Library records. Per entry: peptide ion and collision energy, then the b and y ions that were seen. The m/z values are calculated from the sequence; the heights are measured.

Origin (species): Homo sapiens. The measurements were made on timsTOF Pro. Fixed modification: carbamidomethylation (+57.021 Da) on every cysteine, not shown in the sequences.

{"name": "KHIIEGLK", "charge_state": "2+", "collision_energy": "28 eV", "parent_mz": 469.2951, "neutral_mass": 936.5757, "moz": [266.161, 317.218, 379.245, 446.261, 492.329, 559.345, 672.429, 678.393, 791.477, 809.488], "i": [62, 75, 59, 100, 79, 76, 82, 56, 77, 47], "assignment": ["b2+", "y3+", "b3+", "y4+", "b4+", "y5+", "y6+", "b6+", "b7+", "y7+"]}

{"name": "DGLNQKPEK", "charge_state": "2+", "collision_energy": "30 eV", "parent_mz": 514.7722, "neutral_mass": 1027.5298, "moz": [276.155, 286.140, 373.208, 400.183, 501.303, 528.241, 629.362, 656.336, 743.405, 753.389, 856.489, 882.432, 913.510], "i": [20, 24, 65, 20, 28, 22, 37, 19, 100, 16, 11, 13, 4], "assignment": ["y2+", "b3+", "y3+", "b4+", "y4+", "b5+", "y5+", "b6+", "y6+", "b7+", "y7+", "b8+", "y8+"]}

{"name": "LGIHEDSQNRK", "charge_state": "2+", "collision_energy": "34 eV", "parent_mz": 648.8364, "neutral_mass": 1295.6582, "moz": [417.257, 421.256, 550.298, 632.347, 876.417, 1013.476], "i": [49, 60, 57, 86, 100, 37], "assignment": ["y3+", "b4+", "b5+", "y5+", "y7+", "y8+"]}

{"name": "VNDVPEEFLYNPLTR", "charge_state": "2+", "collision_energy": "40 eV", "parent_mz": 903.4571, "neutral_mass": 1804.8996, "moz": [329.146, 428.214, 486.303, 600.346, 763.410, 783.352, 930.420, 1023.562, 1206.568, 1378.700], "i": [34, 60, 68, 37, 46, 94, 80, 94, 100, 90], "assignment": ["b3+", "b4+", "y4+", "y5+", "y6+", "b7+", "b8+", "y8+", "b10+", "y11+"]}

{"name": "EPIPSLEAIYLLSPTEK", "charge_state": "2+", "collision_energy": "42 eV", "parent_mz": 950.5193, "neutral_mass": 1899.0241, "moz": [227.103, 474.256, 524.271, 561.288, 674.372, 787.456, 950.519, 1063.603, 1113.583, 1134.641, 1263.683, 1376.767, 1463.799, 1560.852], "i": [80, 100, 37, 62, 44, 33, 67, 40, 70, 37, 8, 31, 43, 31], "assignment": ["b2+", "y4+", "b5+", "y5+", "y6+", "y7+", "y8+", "y9+", "b10+", "y10+", "y11+", "y12+", "y13+", "y14+"]}

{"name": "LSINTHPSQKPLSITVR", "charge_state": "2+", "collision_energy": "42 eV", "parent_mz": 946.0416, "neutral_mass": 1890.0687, "moz": [488.319, 529.298, 666.357, 785.488, 913.583, 1128.674, 1225.726, 1362.785, 1577.876], "i": [72, 31, 53, 46, 59, 38, 100, 47, 28], "assignment": ["y4+", "b5+", "b6+", "y7+", "y8+", "y10+", "y11+", "y12+", "y14+"]}

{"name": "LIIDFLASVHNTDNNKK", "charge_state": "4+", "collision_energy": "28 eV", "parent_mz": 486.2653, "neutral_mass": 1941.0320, "moz": [275.208, 455.286, 503.294, 602.355, 614.307, 670.849, 719.368, 744.384, 833.411, 1156.571, 1227.608], "i": [84, 45, 100, 47, 77, 70, 30, 70, 54, 29, 41], "assignment": ["y2+", "b4+", "y4+", "b5+", "y11++", "y12++", "y6+", "y13++", "y7+", "y10+", "y11+"]}

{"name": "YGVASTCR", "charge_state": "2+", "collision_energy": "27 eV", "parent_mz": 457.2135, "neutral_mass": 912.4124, "moz": [221.092, 320.160, 391.198, 523.229, 594.266, 693.335, 739.308, 750.356], "i": [24, 24, 18, 65, 14, 65, 34, 100], "assignment": ["b2+", "b3+", "b4+", "y4+", "y5+", "y6+", "b7+", "y7+"]}

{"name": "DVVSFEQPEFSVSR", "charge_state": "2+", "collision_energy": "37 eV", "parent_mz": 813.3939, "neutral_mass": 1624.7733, "moz": [215.103, 262.151, 314.171, 361.219, 401.203, 448.251, 548.271, 595.320, 677.314, 724.362, 805.373, 821.415, 949.474, 1078.516, 1178.536, 1225.585, 1312.617], "i": [29, 29, 26, 14, 12, 9, 8, 29, 8, 30, 10, 100, 25, 26, 14, 13, 19], "assignment": ["b2+", "y2+", "b3+", "y3+", "b4+", "y4+", "b5+", "y5+", "b6+", "y6+", "b7+", "y7+", "y8+", "y9+", "b10+", "y10+", "y11+"]}

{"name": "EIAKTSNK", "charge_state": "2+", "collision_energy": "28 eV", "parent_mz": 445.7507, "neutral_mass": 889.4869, "moz": [261.156, 348.188, 442.266, 630.346, 648.367, 761.452], "i": [26, 14, 29, 16, 100, 22], "assignment": ["y2+", "y3+", "b4+", "b6+", "y6+", "y7+"]}

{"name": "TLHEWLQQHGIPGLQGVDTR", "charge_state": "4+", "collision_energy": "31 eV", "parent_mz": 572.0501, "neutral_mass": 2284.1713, "moz": [276.167, 391.194, 454.735, 547.283, 587.294, 615.804, 667.320, 672.346, 675.342, 749.383, 753.395, 780.404, 805.926, 908.462, 942.500, 1343.686], "i": [38, 100, 42, 41, 56, 41, 34, 46, 73, 90, 50, 63, 31, 23, 43, 43], "assignment": ["y2+", "y3+", "b7++", "y5+", "b9++", "b10++", "b5+", "b11++", "y6+", "b13++", "y14++", "b6+", "b14++", "b7+", "y9+", "b11+"]}